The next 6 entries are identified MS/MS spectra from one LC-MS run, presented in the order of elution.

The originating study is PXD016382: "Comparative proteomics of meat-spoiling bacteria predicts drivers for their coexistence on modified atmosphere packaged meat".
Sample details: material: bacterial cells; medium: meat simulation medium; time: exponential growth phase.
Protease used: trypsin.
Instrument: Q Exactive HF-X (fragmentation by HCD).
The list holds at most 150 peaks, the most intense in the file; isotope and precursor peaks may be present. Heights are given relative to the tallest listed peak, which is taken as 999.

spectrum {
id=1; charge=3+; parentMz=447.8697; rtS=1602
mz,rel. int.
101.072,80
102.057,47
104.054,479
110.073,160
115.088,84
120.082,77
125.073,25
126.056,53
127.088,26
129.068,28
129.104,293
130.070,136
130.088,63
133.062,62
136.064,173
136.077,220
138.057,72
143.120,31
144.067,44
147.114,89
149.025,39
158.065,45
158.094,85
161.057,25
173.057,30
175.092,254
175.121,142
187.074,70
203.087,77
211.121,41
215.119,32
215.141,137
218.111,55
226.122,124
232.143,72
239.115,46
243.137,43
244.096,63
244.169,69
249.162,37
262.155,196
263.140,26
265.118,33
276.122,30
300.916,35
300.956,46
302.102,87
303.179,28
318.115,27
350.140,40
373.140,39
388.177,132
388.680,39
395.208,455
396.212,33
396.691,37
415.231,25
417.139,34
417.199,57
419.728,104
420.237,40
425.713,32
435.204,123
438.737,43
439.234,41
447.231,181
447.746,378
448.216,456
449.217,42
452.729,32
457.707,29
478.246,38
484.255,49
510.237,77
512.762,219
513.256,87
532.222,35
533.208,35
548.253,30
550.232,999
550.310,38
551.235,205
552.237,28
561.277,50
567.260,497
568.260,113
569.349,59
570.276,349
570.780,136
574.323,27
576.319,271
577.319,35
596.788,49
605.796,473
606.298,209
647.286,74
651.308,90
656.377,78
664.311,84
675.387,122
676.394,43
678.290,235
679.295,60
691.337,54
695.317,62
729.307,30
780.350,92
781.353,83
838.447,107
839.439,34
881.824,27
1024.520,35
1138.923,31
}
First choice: RYDDPQGDYGR 0.99
Residues the ladder does not order: R1-D3
Ions assigned: 101.072 [immonium Q], 136.077 [immonium Y], 158.094 [y1-NH3], 175.121 [y1], 215.119 [y2-NH3], 232.143 [y2], 388.177 [b6²⁺], 388.680 [b6²⁺ 13C], 395.208 [y3], 396.212 [y3 13C], 396.691 [y7²⁺], 435.204 [b3], 510.237 [y4], 532.222 [b4-H2O], 533.208 [b4-NH3], 550.232 [b4], 551.235 [b4 13C], 552.237 [b4 13C2], 567.260 [y5], 568.260 [y5 13C], 647.286 [b5], 678.290 [y6-NH3], 679.295 [y6-NH3 13C], 695.317 [y6]

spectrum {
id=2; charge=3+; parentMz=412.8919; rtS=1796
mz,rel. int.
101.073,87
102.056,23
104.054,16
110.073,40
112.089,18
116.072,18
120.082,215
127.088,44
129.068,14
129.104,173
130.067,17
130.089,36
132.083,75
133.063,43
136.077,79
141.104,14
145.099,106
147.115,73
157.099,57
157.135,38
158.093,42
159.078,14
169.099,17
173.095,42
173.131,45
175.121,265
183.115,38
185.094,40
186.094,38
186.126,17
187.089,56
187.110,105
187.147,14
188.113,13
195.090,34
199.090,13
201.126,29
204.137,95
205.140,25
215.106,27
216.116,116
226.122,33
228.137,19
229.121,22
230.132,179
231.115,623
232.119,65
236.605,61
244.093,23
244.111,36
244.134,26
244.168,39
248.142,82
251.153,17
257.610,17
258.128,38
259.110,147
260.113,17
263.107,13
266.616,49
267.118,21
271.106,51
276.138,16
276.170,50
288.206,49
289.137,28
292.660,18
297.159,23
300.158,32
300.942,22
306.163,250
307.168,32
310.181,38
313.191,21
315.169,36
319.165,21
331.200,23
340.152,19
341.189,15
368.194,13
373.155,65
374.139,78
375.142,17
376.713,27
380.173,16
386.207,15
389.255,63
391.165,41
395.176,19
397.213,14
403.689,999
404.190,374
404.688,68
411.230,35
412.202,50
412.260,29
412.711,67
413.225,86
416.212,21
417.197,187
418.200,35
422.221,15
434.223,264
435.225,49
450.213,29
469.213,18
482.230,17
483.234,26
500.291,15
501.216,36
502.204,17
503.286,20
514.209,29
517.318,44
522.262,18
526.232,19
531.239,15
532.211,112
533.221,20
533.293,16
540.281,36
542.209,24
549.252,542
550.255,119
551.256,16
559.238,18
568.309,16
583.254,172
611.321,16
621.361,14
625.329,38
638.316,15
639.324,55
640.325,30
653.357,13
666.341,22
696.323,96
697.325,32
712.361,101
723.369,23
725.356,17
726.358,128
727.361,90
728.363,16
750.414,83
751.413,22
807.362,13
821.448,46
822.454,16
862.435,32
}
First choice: TADKAPLETYK 0.90
Residues the ladder does not order: D3-K4, L7-E8
Ions assigned: 102.056 [immonium E], 129.104 [y1-H2O], 130.089 [y1-NH3], 136.077 [immonium Y], 145.099 [a2], 147.115 [y1], 173.095 [b2], 244.134 [b5²⁺], 292.660 [b6²⁺], 310.181 [y2], 411.230 [y3], 522.262 [y4-H2O], 568.309 [y10²⁺], 653.357 [y5], 750.414 [y6], 751.413 [y6 13C], 821.448 [y7], 822.454 [y7 13C]

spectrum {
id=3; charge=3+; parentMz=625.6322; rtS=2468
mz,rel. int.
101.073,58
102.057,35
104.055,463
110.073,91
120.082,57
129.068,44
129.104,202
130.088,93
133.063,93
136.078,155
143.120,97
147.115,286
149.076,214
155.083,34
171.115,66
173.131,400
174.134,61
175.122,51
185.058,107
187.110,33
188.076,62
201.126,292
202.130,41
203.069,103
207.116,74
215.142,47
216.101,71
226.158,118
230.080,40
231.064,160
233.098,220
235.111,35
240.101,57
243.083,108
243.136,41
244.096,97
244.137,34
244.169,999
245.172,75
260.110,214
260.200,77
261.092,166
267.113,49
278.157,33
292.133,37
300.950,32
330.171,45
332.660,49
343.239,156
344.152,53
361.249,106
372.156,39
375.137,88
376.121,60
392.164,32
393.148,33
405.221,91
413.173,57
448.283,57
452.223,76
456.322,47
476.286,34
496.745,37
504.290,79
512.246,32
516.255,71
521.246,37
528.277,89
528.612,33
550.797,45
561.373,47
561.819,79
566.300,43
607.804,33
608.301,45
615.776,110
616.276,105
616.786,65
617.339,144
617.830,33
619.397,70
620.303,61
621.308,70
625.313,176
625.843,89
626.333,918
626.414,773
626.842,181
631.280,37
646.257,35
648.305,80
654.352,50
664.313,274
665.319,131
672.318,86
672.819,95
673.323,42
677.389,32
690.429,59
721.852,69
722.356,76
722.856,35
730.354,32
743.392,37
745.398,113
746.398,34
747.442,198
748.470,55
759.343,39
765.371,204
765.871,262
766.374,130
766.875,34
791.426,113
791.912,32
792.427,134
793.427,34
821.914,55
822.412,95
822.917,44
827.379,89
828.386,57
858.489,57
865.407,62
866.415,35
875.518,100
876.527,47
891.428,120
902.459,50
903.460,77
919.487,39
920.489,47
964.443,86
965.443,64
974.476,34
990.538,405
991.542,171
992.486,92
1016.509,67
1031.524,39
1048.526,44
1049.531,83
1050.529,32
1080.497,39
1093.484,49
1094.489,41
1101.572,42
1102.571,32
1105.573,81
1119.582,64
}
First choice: DDLSVIHEHYPDNYR isolated at M+2 0.99
Protein match: carbonic anhydrase (C122C_1284, A0A9Q3XV99) | Residues the ladder does not order: P11-Y14
Ions assigned: 102.057 [immonium E], 110.073 [immonium H], 136.078 [immonium Y], 175.122 [y1], 203.069 [a2], 231.064 [b2], 332.660 [y5²⁺], 344.152 [b3], 413.173 [b4-H2O], 512.246 [b5-H2O], 615.776 [y9²⁺], 616.276 [y9²⁺ 13C], 664.313 [y5], 665.319 [y5 13C], 672.318 [y10²⁺], 672.819 [y10²⁺ 13C], 673.323 [y10²⁺ 13C2], 721.852 [y11²⁺], 722.356 [y11²⁺ 13C], 722.856 [y11²⁺ 13C2], 759.343 [b13-H2O²⁺], 765.371 [y12²⁺], 765.871 [y12²⁺ 13C], 766.374 [y12²⁺ 13C2], 766.875 [y12²⁺ 13C3], 821.914 [y13²⁺], 822.412 [y13²⁺ 13C], 822.917 [y13²⁺ 13C2], 827.379 [y6], 828.386 [y6 13C], 891.428 [b8-H2O], 964.443 [y7], 965.443 [y7 13C], 1093.484 [y8], 1094.489 [y8 13C]

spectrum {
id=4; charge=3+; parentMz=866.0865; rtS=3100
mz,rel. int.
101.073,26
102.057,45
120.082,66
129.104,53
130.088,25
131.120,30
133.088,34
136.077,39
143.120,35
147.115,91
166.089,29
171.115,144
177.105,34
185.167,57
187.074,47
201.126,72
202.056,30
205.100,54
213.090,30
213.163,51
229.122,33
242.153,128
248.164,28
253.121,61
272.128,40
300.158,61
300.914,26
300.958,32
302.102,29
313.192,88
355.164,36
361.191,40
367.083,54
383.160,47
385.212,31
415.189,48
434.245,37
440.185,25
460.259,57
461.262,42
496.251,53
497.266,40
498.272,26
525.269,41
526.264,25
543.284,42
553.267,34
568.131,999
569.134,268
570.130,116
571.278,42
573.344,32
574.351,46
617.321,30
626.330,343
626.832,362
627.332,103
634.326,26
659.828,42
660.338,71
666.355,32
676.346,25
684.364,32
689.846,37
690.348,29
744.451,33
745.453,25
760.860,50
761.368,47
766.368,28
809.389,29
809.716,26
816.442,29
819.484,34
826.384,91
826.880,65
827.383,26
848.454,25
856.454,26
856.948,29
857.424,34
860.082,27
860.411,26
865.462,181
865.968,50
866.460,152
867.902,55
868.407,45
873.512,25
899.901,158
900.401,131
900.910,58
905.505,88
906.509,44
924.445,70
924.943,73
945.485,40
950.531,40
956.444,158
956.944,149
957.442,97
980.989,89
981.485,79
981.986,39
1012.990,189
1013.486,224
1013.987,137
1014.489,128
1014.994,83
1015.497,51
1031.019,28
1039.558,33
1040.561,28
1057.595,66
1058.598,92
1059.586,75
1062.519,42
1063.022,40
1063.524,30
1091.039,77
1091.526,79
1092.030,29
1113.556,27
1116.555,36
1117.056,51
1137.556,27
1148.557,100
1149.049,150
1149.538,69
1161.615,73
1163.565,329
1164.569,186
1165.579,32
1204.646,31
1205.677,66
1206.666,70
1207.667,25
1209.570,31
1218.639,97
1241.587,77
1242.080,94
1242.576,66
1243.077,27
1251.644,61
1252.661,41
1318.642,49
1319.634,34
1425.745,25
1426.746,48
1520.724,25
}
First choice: IGEN(+0.98)GVLLM(+15.99)MSDSTNAERPEWTK isolated at M+1 0.90
Residues the ladder does not order: S11-D12, S13-A16, P19-E20
Ions assigned: 102.057 [immonium E], 129.104 [y1-H2O], 130.088 [y1-NH3], 143.120 [a2], 147.115 [y1], 171.115 [b2], 248.164 [y2], 272.128 [internal N(+0.98)GV], 300.158 [b3], 302.102 [internal GEN(+0.98)], 385.212 [internal N(+0.98)GVL], 415.189 [b4], 434.245 [y3], 543.284 [a6], 553.267 [b6-H2O], 571.278 [b6], 659.828 [y11²⁺], 660.338 [y5], 666.355 [b7-H2O], 684.364 [b7], 760.860 [y13²⁺], 761.368 [y13²⁺ 13C], 816.442 [y6], 826.384 [y14²⁺], 826.880 [y14²⁺ 13C], 827.383 [y14²⁺ 13C2], 867.902 [y15-CH4SO²⁺], 868.407 [y15-CH4SO²⁺ 13C], 899.901 [y15²⁺], 900.401 [y15²⁺ 13C], 900.910 [y15²⁺ 13C2], 924.445 [y16-CH4SO²⁺], 924.943 [y16-CH4SO²⁺ 13C], 945.485 [y7], 956.444 [y16²⁺], 956.944 [y16²⁺ 13C], 957.442 [y16²⁺ 13C2], 980.989 [y17-CH4SO²⁺], 981.485 [y17-CH4SO²⁺ 13C], 981.986 [y17-CH4SO²⁺ 13C2], 1012.990 [y17²⁺], 1013.486 [y17²⁺ 13C], 1013.987 [y17²⁺ 13C2], 1014.489 [y17²⁺ 13C3], 1062.519 [y18²⁺], 1063.022 [y18²⁺ 13C], 1063.524 [y18²⁺ 13C2], 1091.039 [y19²⁺], 1113.556 [y9-NH3], 1148.557 [y20²⁺], 1149.049 [y20²⁺ 13C], 1241.587 [y22²⁺], 1242.080 [y22²⁺ 13C], 1242.576 [y22²⁺ 13C2], 1243.077 [y22²⁺ 13C3], 1318.642 [y11], 1520.724 [y13]

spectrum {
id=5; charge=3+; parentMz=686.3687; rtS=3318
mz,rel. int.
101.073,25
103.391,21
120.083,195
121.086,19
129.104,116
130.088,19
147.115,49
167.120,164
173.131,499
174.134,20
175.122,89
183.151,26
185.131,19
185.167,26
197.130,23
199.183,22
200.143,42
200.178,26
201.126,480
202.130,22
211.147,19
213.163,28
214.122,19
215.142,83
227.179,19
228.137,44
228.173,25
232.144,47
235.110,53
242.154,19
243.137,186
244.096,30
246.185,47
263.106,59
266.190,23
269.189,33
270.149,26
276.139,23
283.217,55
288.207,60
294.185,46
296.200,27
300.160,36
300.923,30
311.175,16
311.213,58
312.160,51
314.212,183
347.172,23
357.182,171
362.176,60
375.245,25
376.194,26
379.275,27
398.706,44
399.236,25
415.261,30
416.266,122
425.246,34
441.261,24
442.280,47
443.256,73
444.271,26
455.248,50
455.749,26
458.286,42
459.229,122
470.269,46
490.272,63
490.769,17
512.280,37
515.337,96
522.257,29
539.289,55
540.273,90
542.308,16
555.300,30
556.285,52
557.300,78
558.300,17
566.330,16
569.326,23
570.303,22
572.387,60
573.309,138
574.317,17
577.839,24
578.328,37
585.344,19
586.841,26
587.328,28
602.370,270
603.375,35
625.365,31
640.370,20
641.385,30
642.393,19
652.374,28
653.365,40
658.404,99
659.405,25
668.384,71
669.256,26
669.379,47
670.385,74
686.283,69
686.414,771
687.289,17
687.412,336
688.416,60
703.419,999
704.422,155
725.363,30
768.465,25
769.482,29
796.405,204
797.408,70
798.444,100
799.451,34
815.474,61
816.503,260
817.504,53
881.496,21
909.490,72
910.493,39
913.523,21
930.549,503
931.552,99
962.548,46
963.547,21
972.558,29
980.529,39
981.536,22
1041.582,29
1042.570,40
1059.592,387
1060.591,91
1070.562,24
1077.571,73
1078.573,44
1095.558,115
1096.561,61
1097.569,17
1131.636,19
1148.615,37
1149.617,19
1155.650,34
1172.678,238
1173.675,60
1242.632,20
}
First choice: GDRPLEGALADFQN(+0.98)GVGLVK 0.98
Residues the ladder does not order: G1-G7, Q13-N14, G15-L18
Ions assigned: 101.073 [immonium Q], 120.083 [immonium F], 121.086 [immonium F 13C], 129.104 [y1-H2O], 130.088 [y1-NH3], 147.115 [y1], 228.173 [y2-H2O], 246.185 [y2], 398.706 [b8²⁺], 455.248 [b9²⁺], 455.749 [b9²⁺ 13C], 539.289 [y10²⁺], 572.387 [y6], 670.385 [y7-NH3], 725.363 [b7], 796.405 [b8], 797.408 [b8 13C], 798.444 [y8-NH3], 799.451 [y8-NH3 13C], 815.474 [y8], 881.496 [a9], 909.490 [b9], 910.493 [b9 13C], 962.548 [y9], 963.547 [y9 13C], 980.529 [b10], 981.536 [b10 13C], 1077.571 [y10], 1078.573 [y10 13C], 1095.558 [b11], 1096.561 [b11 13C], 1097.569 [b11 13C2], 1148.615 [y11], 1149.617 [y11 13C], 1242.632 [b12]

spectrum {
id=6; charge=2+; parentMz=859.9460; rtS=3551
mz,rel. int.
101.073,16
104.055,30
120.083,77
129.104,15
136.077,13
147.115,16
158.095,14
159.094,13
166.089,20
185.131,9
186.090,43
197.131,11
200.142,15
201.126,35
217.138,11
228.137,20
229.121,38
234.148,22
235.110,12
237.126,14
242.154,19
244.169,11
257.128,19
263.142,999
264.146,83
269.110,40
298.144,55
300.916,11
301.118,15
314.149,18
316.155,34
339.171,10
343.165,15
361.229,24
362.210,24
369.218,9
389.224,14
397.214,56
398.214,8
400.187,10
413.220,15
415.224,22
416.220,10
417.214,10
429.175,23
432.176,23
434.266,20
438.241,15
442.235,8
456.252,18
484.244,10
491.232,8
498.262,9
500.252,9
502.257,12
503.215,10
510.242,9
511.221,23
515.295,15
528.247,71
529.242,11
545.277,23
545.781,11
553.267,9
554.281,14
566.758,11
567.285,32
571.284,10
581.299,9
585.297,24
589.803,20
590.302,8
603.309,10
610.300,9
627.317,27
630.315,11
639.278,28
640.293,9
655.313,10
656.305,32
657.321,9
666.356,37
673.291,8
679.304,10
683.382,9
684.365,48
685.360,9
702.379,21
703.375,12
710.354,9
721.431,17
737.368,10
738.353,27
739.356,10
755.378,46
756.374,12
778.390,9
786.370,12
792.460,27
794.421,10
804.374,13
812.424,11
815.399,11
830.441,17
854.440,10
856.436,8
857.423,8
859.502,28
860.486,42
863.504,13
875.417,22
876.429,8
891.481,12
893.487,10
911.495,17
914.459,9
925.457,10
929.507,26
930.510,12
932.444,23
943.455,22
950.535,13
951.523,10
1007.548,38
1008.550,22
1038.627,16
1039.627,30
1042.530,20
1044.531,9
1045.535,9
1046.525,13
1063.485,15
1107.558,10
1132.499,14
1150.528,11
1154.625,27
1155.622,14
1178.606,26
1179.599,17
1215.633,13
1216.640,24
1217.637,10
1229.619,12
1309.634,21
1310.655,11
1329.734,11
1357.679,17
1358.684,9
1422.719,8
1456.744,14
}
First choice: DLSVSTVQVDGQQVPF 0.99
Residues the ladder does not order: D1-L2, G11-Q12
Ions assigned: 101.073 [immonium Q], 120.083 [immonium F], 158.095 [internal GQ-CO], 166.089 [y1], 186.090 [internal GQ], 197.131 [internal VP], 200.142 [internal VQ-CO], 201.126 [a2], 228.137 [internal VQ], 229.121 [b2], 257.128 [internal QQ], 263.142 [y2], 264.146 [y2 13C], 298.144 [b3-H2O], 301.118 [internal DGQ], 314.149 [internal GQQ], 316.155 [b3], 343.165 [internal QVD], 362.210 [y3], 397.214 [b4-H2O], 398.214 [b4-H2O 13C], 400.187 [internal QVDG], 413.220 [internal GQQV], 415.224 [b4], 416.220 [internal STVQ], 442.235 [internal VQVD], 484.244 [b5-H2O], 502.257 [b5], 585.297 [b6-H2O], 603.309 [b6], 684.365 [b7-H2O], 702.379 [b7], 812.424 [b8-H2O], 830.441 [b8], 911.495 [b9-H2O], 929.507 [b9], 930.510 [b9 13C], 1044.531 [b10], 1045.535 [b10 13C], 1229.619 [b12], 1357.679 [b13], 1358.684 [b13 13C], 1456.744 [b14]